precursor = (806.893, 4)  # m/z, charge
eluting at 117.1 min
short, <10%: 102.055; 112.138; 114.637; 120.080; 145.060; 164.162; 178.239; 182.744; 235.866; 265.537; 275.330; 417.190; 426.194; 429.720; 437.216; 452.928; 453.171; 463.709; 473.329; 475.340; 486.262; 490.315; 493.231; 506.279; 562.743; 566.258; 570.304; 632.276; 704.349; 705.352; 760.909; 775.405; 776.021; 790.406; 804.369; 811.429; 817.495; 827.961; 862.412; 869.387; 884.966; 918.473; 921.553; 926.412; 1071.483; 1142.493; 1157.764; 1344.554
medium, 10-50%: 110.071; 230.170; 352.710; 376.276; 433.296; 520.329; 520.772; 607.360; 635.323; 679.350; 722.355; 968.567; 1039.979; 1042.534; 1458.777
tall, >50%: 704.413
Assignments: 102.055: E immonium; 110.071: H immonium; 120.080: F immonium; 145.060: internal GS; 230.170: cleaved tag; 352.710: y5++; 376.276: y1; 433.296: y2; 437.216: internal HLGE; 453.171: internal GEHE; 506.279: b2; 520.329: y3; 607.360: y4; 635.323: b3; 704.349: b4-H2O; 704.413: y5; 722.355: b4; 817.495: y6; 862.412: b6-CH4SO; 869.387: b5; 926.412: b6; 1071.483: b17++; 1142.493: b8; 1344.554: b10
Call: (tmt)-EFESM(ox)GSESDIFTHLGEHELPSSGK(tmt)
Match confidence: high, 99%
Competing matches: -
Modified residues: a TMT 6/10/11-plex tag on the N-terminus, oxidation on M5 and a TMT 6/10/11-plex tag on K25
Molecular formula: C134[13C]8H216N32[15N]2O49S
Calculated mass: 3223.5385 Da
Explained intensity: 57%
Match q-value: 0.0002
Neutral mass: 3223.543 Da

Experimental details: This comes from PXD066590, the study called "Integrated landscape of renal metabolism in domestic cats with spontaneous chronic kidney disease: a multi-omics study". Organism of origin: Felis catus. Sample details: material: kidney medulla. Proteolysis: trypsin. The instrument in this experiment was Orbitrap Fusion Lumos.